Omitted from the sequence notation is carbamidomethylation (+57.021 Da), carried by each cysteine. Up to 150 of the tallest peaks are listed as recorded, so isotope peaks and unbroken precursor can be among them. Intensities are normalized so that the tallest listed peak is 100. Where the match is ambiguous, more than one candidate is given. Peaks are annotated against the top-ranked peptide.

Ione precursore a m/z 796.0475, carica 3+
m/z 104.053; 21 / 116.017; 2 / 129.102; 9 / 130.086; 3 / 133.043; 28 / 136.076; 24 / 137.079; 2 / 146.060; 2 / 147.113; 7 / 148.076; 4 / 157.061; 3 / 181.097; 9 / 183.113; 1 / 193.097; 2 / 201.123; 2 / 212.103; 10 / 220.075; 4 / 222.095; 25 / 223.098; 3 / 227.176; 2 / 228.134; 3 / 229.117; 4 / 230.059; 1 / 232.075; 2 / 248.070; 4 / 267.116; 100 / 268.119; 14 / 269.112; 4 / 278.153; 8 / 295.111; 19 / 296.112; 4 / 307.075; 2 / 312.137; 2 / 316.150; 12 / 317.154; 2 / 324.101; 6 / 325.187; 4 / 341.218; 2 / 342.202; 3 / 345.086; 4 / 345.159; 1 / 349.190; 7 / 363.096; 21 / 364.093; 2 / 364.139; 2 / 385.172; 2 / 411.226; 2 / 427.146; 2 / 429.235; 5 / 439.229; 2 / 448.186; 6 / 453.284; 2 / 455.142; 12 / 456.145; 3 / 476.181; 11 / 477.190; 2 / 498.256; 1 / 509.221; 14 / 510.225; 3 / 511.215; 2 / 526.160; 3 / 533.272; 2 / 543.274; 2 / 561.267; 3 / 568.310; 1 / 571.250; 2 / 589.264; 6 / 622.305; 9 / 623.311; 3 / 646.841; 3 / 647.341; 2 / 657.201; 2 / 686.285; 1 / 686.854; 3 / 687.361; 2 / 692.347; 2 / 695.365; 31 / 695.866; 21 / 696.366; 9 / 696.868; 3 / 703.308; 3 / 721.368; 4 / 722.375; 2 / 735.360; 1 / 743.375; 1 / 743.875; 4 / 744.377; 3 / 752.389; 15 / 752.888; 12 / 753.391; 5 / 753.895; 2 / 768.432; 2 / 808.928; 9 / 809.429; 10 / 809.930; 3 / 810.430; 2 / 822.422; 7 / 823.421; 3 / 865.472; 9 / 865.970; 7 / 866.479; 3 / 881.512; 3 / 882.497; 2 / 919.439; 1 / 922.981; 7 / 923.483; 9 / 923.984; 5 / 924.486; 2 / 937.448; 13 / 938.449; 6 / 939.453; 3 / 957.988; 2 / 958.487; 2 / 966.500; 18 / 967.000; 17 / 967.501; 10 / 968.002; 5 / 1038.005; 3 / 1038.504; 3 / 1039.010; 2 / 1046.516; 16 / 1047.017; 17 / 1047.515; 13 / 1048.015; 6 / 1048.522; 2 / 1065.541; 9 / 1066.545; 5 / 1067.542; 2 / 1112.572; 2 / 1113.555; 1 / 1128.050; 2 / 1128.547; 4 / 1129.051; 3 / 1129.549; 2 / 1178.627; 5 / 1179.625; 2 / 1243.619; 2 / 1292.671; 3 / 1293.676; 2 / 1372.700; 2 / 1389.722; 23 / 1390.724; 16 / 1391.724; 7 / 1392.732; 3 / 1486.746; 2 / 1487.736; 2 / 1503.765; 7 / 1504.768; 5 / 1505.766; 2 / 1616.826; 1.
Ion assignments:
  147.113 y1+
  278.153 y2+
  349.190 y3+
  509.221 y4+
  622.305 y5+
  721.368 y6+
  822.422 y7+
  937.448 y8+
  1065.541 y9+
  533.272 y9++
  1178.627 y10+
  1292.671 y11+
  646.841 y11++
  1389.722 y12+
  695.365 y12++
  1503.765 y13+
  752.389 y13++
  808.928 y14++
  865.472 y15++
  922.981 y16++
  966.500 y17++
  1046.516 y18++
  1128.050 y19++
  295.111 b2+
  455.142 b3+
  657.201 b5+
  129.102 y1-H2O+
  130.086 y1-NH3+
  919.439 y8-H2O+
  1372.700 y12-NH3+
  686.854 y12-NH3++
  1486.746 y13-NH3+
  743.375 y13-H2O++
  743.875 y13-NH3++
  957.988 y17-NH3++
  1038.005 y18-NH3++
  267.116 a2+
  427.146 a3+
  183.113 int(TV-H2O)
  201.123 int(TV)
  212.103 int(NP)
  220.075 int(CS-CO)
  227.176 int(LL)
  228.134 int(LN)
  229.117 int(DL)
  230.059 int(CS-H2O)
  232.075 int(CA)
  248.070 int(CS)
  316.150 int(SDL)
  324.101 int(YC)
  325.187 int(LNP)
  341.218 int(LLN)
  342.202 int(DLL)
  345.086 int(CSD-H2O)
  345.159 int(ICA)
  363.096 int(CSD)
  429.235 int(SDLL)
  439.229 int(LNPN)
  453.284 int(PNLK)
  476.181 int(CSDL)
  526.160 int(YCSD)
  568.310 int(PNLKD)
  104.053 M immonium
  133.043 C(cam) immonium
  136.076 Y immonium
  137.079 Y immonium M+1
  268.119 a2+ M+1
  296.112 b2+ M+1
  317.154 int(SDL) M+1
  456.145 b3+ M+1
  510.225 y4+ M+1
  623.311 y5+ M+1
  647.341 y11++ M+1
  687.361 y12-NH3++ M+1
  695.866 y12++ M+1
  696.366 y12++ M+2
  696.868 y12++ M+3
  722.375 y6+ M+1
  744.377 y13-NH3++ M+1
  752.888 y13++ M+1
  753.391 y13++ M+2
  753.895 y13++ M+3
  809.429 y14++ M+1
  809.930 y14++ M+2
  810.430 y14++ M+3
  823.421 y7+ M+1
  865.970 y15++ M+1
  866.479 y15++ M+2
  923.483 y16++ M+1
  923.984 y16++ M+2
  924.486 y16++ M+3
  938.449 y8+ M+1
  939.453 y8+ M+2
  958.487 y17-NH3++ M+1
  967.000 y17++ M+1
  967.501 y17++ M+2
  968.002 y17++ M+3
  1038.504 y18-NH3++ M+1
  1039.010 y18-NH3++ M+2
  1047.017 y18++ M+1
  1047.515 y18++ M+2
  1048.015 y18++ M+3
  1066.545 y9+ M+1
  1067.542 y9+ M+2
  1128.547 y19++ M+1
  1129.051 y19++ M+2
  1129.549 y19++ M+3
  1179.625 y10+ M+1
  1293.676 y11+ M+1
  1390.724 y12+ M+1
  1391.724 y12+ M+2
  1392.732 y12+ M+3
  1504.768 y13+ M+1
  1505.766 y13+ M+2
Best candidate: MYCSDLLNPNLKDTVICAMK, firm, 99%
Modifications: only the fixed ones
Elemental formula: C101H168N26O32S4
Precursor error: +0.2 ppm
Matched intensity: 88%
Bond coverage: 19 of 19
Protein: Sperm acrosome membrane-associated protein 3 (SPACA3, Q8IXA5)
Position in protein: 164-183
Protein's organism: Homo sapiens
Order not shown by the fragments: none

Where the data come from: The biological source of the sample is Homo sapiens. Conditions of this sample: material: ejaculated spermatozoa. Enzyme: trypsin. Ions fragmented via HCD.